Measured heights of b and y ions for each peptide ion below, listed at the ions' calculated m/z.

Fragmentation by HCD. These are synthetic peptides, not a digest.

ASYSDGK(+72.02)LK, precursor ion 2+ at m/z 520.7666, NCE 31
147.113 24 y1+
159.076 30 b2+
260.197 16 y2+
322.140 1 b3+
360.200 1 y6++
441.732 9 y7++
460.313 4 y3+
517.334 33 y4+
524.199 1 b5+
581.220 1 b6+
632.361 42 y5+
719.393 100 y6+
882.457 44 y7+
969.489 15 y8+

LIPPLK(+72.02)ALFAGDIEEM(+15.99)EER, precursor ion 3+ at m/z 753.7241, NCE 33
175.119 27 y1+
227.175 27 b2+
290.623 2 y4++
304.162 25 y2+
355.145 2 y5++
419.666 2 y6++
433.204 19 y3+
476.208 6 y7++
562.232 2 y9++
580.240 28 y4+
709.282 54 y5+
734.481 7 b6+
805.518 24 b7+
838.325 100 y6+
918.602 21 b8+
951.409 25 y7+
968.472 2 y16++
1016.998 35 y17++
1065.671 8 b9+
1066.436 14 y8+
1123.457 50 y9+
1136.708 3 b10+
1194.494 28 y10+
1308.756 3 b12+
1341.563 13 y11+
1454.647 4 y12+
1525.684 3 y13+

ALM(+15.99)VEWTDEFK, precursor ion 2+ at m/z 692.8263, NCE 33
147.113 93 y1+
185.128 90 b2+
294.181 86 y2+
332.164 100 b3+
423.224 30 y3+
431.232 16 b4+
538.251 45 y4+
560.275 14 b5+
639.298 77 y5+
825.378 89 y6+
954.420 87 y7+
1053.489 74 y8+

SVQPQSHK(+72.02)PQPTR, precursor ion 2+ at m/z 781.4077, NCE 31
175.119 39 y1+
187.108 36 b2+
276.167 7 y2+
315.166 23 b3+
373.219 35 y3+
468.257 10 y7++
511.773 1 y8++
598.331 85 y5+
624.328 98 y10++
688.357 1 y11++
764.369 100 b7+
798.447 56 y6+
935.506 10 y7+
964.485 24 b8+
1022.538 23 y8+
1150.596 19 y9+
1189.596 9 b10+
1247.649 47 y10+
1375.708 2 y11+

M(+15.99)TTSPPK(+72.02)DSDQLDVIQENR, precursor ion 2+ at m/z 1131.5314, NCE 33
249.090 9 b2+
289.162 7 y2+
418.204 4 y3+
546.263 15 y4+
659.347 10 y5+
758.416 11 y6+
864.924 14 y14++
873.442 7 y7+
913.450 100 y15++
1114.585 5 y9+
1229.612 5 y10+
1316.644 14 y11+
1431.671 7 y12+
1631.787 5 y13+
1728.840 15 y14+
1825.893 18 y15+
1912.925 4 y16+